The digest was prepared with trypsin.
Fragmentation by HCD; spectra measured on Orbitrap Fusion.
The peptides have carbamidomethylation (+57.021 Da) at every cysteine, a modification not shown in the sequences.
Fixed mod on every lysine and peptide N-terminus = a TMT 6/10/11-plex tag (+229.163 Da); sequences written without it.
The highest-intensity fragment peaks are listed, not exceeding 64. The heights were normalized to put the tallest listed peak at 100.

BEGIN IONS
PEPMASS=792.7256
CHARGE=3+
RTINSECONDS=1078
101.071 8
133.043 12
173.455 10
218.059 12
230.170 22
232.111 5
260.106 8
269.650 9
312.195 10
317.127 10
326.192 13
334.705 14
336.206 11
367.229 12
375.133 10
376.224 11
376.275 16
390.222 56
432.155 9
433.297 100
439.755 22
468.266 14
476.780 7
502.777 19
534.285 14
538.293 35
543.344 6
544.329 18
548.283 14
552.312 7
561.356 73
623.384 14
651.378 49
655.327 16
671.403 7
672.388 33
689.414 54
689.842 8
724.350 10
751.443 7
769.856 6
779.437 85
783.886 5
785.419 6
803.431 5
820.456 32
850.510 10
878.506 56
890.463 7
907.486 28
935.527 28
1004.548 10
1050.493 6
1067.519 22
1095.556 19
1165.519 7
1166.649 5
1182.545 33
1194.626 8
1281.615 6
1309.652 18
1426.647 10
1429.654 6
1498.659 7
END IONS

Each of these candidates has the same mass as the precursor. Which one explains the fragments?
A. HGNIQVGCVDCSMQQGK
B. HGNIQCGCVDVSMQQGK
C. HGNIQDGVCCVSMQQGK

HGNIQVGCVDCSMQQGK (A). Matches (b and y ions) = 26 for A, 13 for B and 13 for C.

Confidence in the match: very strong, 99%
Fragment assignments: 101.071: immonium Q; 133.043: immonium C(cam); 218.059: int(GC); 230.170: intact tag; 232.111: int(CV-CO); 260.106: int(CV); 269.650: b3++; 317.127: int(VGC); 326.192: b4++; 367.229: b1; 375.133: int(CVD); 376.275: y1; 390.222: b5++; 432.155: int(GCVD); 433.297: y2; 439.755: b6++; 468.266: b7++; 538.293: b3; 543.344: y3-H2O; 544.329: y3-NH3; 548.283: b8++; 561.356: y3; 623.384: a4; 651.378: b4; 655.327: b10++; 671.403: y4-H2O; 672.388: y4-NH3; 689.414: y4; 751.443: a5; 769.856: b12-H2O++; 779.437: b5; 803.431: y5-NH3; 820.456: y5; 850.510: a6; 878.506: b6; 890.463: y6-NH3; 907.486: y6; 935.527: b7; 1050.493: y7-NH3; 1067.519: y7; 1095.556: b8; 1165.519: y8-NH3; 1182.545: y8; 1194.626: b9; 1281.615: y9; 1309.652: b10; 1498.659: y11